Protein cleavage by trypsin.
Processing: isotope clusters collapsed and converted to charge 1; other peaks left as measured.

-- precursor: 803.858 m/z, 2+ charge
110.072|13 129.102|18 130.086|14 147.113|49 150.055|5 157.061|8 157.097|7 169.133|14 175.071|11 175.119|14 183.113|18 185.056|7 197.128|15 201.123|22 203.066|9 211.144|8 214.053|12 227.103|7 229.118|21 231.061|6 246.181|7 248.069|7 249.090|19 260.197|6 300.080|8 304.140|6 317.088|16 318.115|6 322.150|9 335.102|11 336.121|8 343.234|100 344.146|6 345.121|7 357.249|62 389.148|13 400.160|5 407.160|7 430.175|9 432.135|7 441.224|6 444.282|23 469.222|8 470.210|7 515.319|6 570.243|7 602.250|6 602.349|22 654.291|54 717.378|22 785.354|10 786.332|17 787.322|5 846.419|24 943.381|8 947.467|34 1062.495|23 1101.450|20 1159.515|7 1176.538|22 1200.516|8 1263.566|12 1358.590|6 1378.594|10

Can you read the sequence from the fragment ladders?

With a charge of 2+, the precursor at m/z 803.858 amounts to 1605.701 Da as a neutral molecule.

With water plus a proton (19.018) as the starting point, the y ladder from the C-terminus reads:
y1 147.113: +128.095 = K
y2 246.181: +99.068 = V
y3 343.234: +97.053 = P
y4 444.282: +101.048 = T
y5 515.319: +71.037 = A
y6 602.349: +87.030 = S
y7 717.378: +115.029 = D
y8 846.419: +129.041 = E
y9 947.467: +101.048 = T
y10 1062.495: +115.028 = D
y11 1176.538: +114.043 = N
y12 1263.566: +87.028 = S
y13 1378.594: +115.028 = tentatively D
Spacing between the final y ion and MH+: 228.11 = tentatively D + L/I, or E + V, order unknown

Start at 1.007 (a proton) and follow the b series from the N-terminus:
b2 229.118: +228.111 = tentatively D + L/I, or E + V, or M + P, order unknown
b3 344.146: +115.028 = tentatively D

Partial sequence: [228.111 Da][115.028 Da]SNDTEDSATPVK.

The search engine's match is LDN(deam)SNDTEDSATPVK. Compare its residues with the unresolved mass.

228.111: LD, 228.111 by calculation
115.028: N(deam), 115.027 by calculation
The whole peptide comes to 1605.701 Da, against 1605.701 measured.

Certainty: firm
Labelled peaks: [(343.234, "y3"), (147.113, "y1"), (947.467, "y9"), (846.419, "y8"), (444.282, "y4"), (1062.495, "y10"), (717.378, "y7"), (201.123, "a2"), (602.349, "y6"), (1176.538, "y11"), (229.118, "b2"), (129.102, "y1-H2O"), (197.128, "int(PV)"), (130.086, "y1-NH3"), (169.133, "int(PV-CO)"), (1263.566, "y12"), (175.071, "int(N(deam)S-CO)"), (1378.594, "y13"), (203.066, "int(N(deam)S)"), (185.056, "int(N(deam)S-H2O)"), (432.135, "int(DN(deam)SN)"), (246.181, "y2"), (1159.515, "y11-NH3"), (231.061, "int(DN(deam))"), (515.319, "y5"), (344.146, "b3")]